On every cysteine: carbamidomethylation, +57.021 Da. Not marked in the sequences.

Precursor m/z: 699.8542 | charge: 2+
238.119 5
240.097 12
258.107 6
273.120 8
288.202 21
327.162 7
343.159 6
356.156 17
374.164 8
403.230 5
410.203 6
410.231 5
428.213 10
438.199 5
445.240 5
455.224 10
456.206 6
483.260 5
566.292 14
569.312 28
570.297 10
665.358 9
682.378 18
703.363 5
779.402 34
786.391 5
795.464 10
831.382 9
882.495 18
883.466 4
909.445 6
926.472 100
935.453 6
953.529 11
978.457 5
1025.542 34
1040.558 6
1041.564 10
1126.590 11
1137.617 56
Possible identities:
* TGNTVFNVYDLR, probability 99%
Modified residues: none
Error: -0.1 ppm
Intensity explained: 52%
Bond coverage: 8 of 11
Observed mass: 1397.694 Da
Stretches of unproven order: T1-N3, L11-R12
Annotation: 273.120 b3 | 288.202 y2 | 356.156 b4-H2O | 374.164 b4 | 403.230 y3 | 455.224 b5-H2O | 456.206 b5-NH3 | 566.292 y4 | 665.358 y5 | 779.402 y6 | 909.445 y7-NH3 | 926.472 y7 | 978.457 b9-H2O | 1025.542 y8 | 1126.590 y9

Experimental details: This one is from Arabidopsis thaliana. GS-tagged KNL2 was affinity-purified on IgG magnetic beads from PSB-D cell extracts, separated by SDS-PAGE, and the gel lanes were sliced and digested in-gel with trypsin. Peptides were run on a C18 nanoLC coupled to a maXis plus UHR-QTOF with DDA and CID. Cleaved with trypsin. What were the spectra measured on? maXis.